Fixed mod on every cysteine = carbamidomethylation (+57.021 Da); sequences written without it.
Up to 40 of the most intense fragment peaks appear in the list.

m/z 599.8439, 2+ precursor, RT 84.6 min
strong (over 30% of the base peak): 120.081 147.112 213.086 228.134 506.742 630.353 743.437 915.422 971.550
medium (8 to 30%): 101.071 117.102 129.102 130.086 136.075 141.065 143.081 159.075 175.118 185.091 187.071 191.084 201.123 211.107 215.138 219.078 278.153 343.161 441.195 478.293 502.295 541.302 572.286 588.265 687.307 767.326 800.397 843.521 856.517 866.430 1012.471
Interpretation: VQDLLQDLVR (0.99)
Calculated monoisotopic mass: 1197.6717 Da
Mass error: +1.3 ppm
Bonds covered: 6 of 9
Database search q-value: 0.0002
Observed mass: 1197.673 Da
Peak labels:
ion	m/z
immonium Q	101.071
y1	175.118
b2-NH3	211.107
b2	228.134
b3	343.161
y4	502.295
y9-H2O(2+)	541.302
y5	630.353
y6	743.437
y7	856.517
y8	971.550

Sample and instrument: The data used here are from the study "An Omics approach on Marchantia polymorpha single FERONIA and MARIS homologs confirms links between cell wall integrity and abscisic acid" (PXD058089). Biological source: Marchantia polymorpha. Digested with trypsin. These are HCD spectra acquired on Q Exactive Plus.